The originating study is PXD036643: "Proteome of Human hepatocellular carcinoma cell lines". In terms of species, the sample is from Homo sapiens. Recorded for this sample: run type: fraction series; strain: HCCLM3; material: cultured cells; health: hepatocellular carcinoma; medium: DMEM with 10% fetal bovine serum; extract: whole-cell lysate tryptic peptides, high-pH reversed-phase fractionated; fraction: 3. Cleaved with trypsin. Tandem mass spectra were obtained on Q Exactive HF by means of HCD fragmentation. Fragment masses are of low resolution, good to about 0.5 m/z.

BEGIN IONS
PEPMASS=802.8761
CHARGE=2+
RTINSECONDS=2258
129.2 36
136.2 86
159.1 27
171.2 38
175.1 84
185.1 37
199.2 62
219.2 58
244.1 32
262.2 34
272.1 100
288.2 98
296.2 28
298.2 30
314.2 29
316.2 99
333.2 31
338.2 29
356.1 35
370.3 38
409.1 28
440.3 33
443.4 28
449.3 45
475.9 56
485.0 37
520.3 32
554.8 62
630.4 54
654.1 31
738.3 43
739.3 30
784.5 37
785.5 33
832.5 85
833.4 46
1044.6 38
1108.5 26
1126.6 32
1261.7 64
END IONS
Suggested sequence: RN(deam)HC(cam)GIASAASYPTV - high
Monoisotopic mass: 1603.7413 Da
Mass error: -2.3 ppm
Backbone bonds with an ion: 8 of 14
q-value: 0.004
Neutral mass: 1603.738 Da
Marked peaks: 272.1 = b2, 316.2 = y3, 136.2 = Y immonium, 219.2 = y2, 449.3 = b8^2, 485.0 = b9^2, 129.2 = a1, 520.3 = b10^2, 1126.6 = b11, 244.1 = a2, 298.2 = y3-H2O, 409.1 = b3, 1108.5 = b11-H2O